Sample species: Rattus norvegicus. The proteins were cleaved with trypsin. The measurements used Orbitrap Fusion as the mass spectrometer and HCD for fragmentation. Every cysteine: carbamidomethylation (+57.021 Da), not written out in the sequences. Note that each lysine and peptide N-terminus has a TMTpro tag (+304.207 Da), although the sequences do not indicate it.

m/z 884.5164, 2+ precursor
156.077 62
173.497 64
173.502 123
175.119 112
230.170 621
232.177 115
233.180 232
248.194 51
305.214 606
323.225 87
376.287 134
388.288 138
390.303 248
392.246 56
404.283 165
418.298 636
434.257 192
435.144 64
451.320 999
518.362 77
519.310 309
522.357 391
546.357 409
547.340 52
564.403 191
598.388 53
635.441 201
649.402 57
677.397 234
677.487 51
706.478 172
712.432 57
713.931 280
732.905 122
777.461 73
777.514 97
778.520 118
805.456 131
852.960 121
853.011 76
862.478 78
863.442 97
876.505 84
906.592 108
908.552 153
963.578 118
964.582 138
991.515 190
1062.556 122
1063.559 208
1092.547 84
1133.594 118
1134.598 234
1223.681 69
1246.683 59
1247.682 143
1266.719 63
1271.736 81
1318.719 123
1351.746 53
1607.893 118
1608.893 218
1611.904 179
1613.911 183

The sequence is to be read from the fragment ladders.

The precursor ion at m/z 884.5164 carries charge 2+, so its neutral mass is 1767.018 Da.

y series, read from the C-terminus, beginning at water plus a proton (19.018):
y1 451.320: +432.302 = K(+304.21)
y2 522.357: +71.037 = A
y3 635.441: +113.084 = L/I
y4 706.478: +71.037 = A
y5 777.514: +71.036 = A
y 963.578: +186.064 = possibly W, or A + D, or E + G
Beyond the last y ion, up to the whole peptide (MH+): 804.45 = an open gap

We read the b series from the N-terminus, starting from a proton (1.007):
b1 418.298: +417.291 = L/I with the terminal +304.21
b2 546.357: +128.059 = Q
b3 677.397: +131.040 = M
b4 805.456: +128.059 = Q
b5 862.478: +57.022 = G
b6 991.515: +129.037 = E
b7 1062.556: +71.041 = A
b8 1133.594: +71.038 = A
b9 1246.683: +113.089 = L/I
Interval from the last b ion to the full peptide (MH+ less H2O): 503.33 = possibly A + K(+304.21)

The matched peptide is LQMQGEAALAK, calculated mass 1767.021 Da. These steps cannot tell L from I.

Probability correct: 99%
Marked peaks: y1 = 451.320; y2 = 522.357; y3 = 635.441; y4 = 706.478; y5 = 777.514; y7 = 963.578; b1 = 418.298; b2 = 546.357; b3 = 677.397; b4 = 805.456; b5 = 862.478; b6 = 991.515; b7 = 1062.556; b8 = 1133.594; b9 = 1246.683; a1 = 390.303; a2 = 518.362; a3 = 649.402; a4 = 777.461; whole tag = 305.214; y7 M+1 = 964.582